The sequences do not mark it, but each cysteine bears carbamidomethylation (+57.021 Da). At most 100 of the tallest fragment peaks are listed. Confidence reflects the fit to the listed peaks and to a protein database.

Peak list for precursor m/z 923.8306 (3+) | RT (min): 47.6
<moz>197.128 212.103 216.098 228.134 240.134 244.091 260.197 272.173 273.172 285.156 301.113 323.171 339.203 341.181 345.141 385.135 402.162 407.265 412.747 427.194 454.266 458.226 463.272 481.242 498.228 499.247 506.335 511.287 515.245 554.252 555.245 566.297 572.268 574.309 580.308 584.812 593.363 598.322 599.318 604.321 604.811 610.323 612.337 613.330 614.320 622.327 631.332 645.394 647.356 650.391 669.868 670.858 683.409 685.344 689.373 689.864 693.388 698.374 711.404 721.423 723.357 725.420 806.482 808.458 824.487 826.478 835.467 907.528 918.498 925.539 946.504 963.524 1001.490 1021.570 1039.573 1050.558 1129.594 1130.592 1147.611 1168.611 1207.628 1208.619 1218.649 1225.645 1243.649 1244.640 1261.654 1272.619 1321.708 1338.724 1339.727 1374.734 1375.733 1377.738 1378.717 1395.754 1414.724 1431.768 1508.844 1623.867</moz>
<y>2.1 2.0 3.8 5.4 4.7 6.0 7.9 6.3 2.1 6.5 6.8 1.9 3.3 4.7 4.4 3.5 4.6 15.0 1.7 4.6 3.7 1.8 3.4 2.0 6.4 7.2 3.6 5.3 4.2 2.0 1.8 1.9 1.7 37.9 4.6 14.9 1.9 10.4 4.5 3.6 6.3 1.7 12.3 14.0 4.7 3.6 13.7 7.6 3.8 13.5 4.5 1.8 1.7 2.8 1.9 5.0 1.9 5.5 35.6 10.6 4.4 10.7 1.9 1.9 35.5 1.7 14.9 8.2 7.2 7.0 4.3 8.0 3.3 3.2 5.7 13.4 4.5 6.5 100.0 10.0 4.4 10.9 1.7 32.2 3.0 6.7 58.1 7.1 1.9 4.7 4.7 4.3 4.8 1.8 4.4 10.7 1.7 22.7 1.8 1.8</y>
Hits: {"VPAATSAIITNEGIGINPSQNAGSVFLK": "55%", "PVAATSAIITNEGIGINPSQNAGSVFLK": "45%"}
Observed mass: 2768.470 Da
Marked peaks (best match): y2 +LK (260.197) | y3 +F (407.265) | y4 +V (506.335) | y5 +S (593.363) | y6 +G (650.391) | y7 +A (721.423) | y8 +N (835.467) | y9 +Q (963.524) | y10 +S (1050.558) | y11 +P (1147.611) | y11 2+ (574.309) | y12 +N (1261.654) | y12 2+ (631.332) | y13 +I (1374.734) | y14 +G (1431.768) | b2 +VP (197.128) | b4 +AA (339.203) | b7 +TSA (598.322) | b8 +I (711.404) | b9 +I (824.487) | b10 +T (925.539) | b11 +N (1039.573) | b12 +E (1168.611) | b13 +G (1225.645) | b14 +I (1338.724) | b15 +G (1395.754) | b16 +I (1508.844) | y9-NH3 (946.504) | y11-H2O (1129.594) | y11-NH3 (1130.592) | y12-H2O (1243.649) | y12-NH3 (1244.640) | y12-H2O 2+ (622.327) | y14-NH3 (1414.724) | b7-H2O (580.308) | b8-H2O (693.388) | b9-H2O (806.482) | b10-H2O (907.528) | b11-H2O (1021.570) | b13-H2O (1207.628) | b13-NH3 (1208.619) | b14-NH3 (1321.708) | b15-H2O (1377.738) | b15-NH3 (1378.717) | a8 (683.409) | int(NP) (212.103) | int(TN) (216.098) | int(IN) (228.134) | int(PAA) (240.134) | int(NE) (244.091) | int(GIN) (285.156) | int(NEG) (301.113) | int(PAAT) (341.181) | int(TNE) (345.141) | int(TNEG) (402.162) | int(NPSQ) (427.194) | int(ITNE) (458.226) | int(PSQNA) (498.228) | int(PAATSA) (499.247) | b14 M+1 (1339.727) | y13 M+1 (1375.733)

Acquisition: Source organism: Nezara viridula. The sample: material: salivary glands; sex and stage: mature female; extract: soluble protein extract, trypsin digest. Digested with trypsin. Source instrument: Q Exactive Plus.